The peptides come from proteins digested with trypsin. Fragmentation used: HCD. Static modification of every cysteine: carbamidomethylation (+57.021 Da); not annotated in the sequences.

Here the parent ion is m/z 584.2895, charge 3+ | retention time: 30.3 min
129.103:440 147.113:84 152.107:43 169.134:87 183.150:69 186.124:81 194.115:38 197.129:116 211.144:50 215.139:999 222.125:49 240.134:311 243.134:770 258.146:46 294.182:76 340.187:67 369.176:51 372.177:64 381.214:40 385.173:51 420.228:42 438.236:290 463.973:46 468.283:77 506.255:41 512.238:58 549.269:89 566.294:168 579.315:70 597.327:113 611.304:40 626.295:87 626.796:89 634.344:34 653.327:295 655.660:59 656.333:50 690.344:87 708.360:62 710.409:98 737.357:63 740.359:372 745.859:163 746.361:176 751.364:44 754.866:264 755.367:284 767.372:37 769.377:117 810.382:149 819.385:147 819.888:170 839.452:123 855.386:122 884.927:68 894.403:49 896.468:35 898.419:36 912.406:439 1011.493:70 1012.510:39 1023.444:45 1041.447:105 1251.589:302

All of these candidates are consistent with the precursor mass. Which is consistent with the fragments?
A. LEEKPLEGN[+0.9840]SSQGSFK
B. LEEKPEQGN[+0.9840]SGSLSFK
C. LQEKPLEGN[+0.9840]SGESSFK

A
Looking at matched b and y ions, we get 24 for A, 11 for B and 7 for C.

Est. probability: 0.99
Fragment matches:
m/z 129.103: y1-H2O+
m/z 147.113: y1+
m/z 183.150: PL-CO internal
m/z 211.144: PL internal
m/z 215.139: a2+
m/z 240.134: EK-H2O internal
m/z 243.134: b2+
m/z 258.146: EK internal
m/z 294.182: y2+
m/z 340.187: PLE internal
m/z 372.177: b3+
m/z 381.214: y3+
m/z 420.228: b7++
m/z 438.236: y4+
m/z 468.283: EKPL internal
m/z 506.255: b9++
m/z 512.238: PLEGN[+0.9840] internal
m/z 549.269: y5-NH3+
m/z 566.294: y5+
m/z 579.315: b5-H2O+
m/z 597.327: b5+
m/z 626.295: y12++
m/z 626.796: y12++ isotope
m/z 653.327: y6+
m/z 690.344: y13++
m/z 710.409: b6+
m/z 740.359: y7+
m/z 745.859: y14-H2O++
m/z 746.361: y14-H2O++ isotope
m/z 754.866: y14++
m/z 755.367: y14++ isotope
m/z 810.382: y15-H2O++
m/z 819.385: y15++
m/z 819.888: y15++ isotope
m/z 839.452: b7+
m/z 855.386: y8+
m/z 894.403: y9-H2O+
m/z 896.468: b8+
m/z 912.406: y9+
m/z 1011.493: b9+
m/z 1023.444: y10-H2O+
m/z 1041.447: y10+
m/z 1251.589: y12+